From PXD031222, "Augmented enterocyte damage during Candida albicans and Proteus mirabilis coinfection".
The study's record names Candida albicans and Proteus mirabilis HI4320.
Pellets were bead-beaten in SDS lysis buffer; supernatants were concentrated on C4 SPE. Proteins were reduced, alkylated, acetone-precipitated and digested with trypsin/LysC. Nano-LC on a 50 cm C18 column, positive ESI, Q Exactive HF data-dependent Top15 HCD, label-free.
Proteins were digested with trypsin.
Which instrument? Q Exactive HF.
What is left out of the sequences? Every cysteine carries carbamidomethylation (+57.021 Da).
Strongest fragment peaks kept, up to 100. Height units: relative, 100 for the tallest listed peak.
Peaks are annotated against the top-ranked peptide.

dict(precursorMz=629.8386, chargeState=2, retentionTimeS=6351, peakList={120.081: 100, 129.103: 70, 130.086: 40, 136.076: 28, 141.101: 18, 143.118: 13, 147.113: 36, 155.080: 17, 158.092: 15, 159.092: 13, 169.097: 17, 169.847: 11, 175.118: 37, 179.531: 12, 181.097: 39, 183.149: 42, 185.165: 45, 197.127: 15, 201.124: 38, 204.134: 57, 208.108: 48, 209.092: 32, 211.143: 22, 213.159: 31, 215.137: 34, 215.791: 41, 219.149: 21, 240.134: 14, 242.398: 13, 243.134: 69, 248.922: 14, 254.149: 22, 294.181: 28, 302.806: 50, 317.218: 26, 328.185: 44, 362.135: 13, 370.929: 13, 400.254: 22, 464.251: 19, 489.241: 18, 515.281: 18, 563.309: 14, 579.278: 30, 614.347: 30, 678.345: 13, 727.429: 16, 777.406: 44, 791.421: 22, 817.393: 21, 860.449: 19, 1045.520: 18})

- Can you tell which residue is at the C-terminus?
  K = lysine.

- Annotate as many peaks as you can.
  147.113 is y1 +K, 204.134 is y2 +G, 317.218 is y3 +L, 464.251 is y4 +M(+15.99), 579.278 is y5 +D, 678.345 is y6 +V, 791.421 is y7 +L, 129.103 is y1-18, 130.086 is y1-17, 400.254 is y4-64, 515.281 is y5-64, 614.347 is y6-64, 727.429 is y7-64, 208.108 is b2-18, 209.092 is b2-17, 563.309 is b5-18, 777.406 is b7-18, 328.185 is internal-LVD, 362.135 is internal-VDM(+15.99)

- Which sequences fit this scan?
  QPLELVDM(+15.99)LGK (0.99)

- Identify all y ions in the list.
  y1, y2, y3, y4, y5, y6 and y7.

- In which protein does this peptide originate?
  Small ribosomal subunit protein uS9 (rpsI, B4EXM0, Proteus mirabilis), residues 50 to 60.

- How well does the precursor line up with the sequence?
  Error in ppm: -1.0 (calculated m/z 629.8392).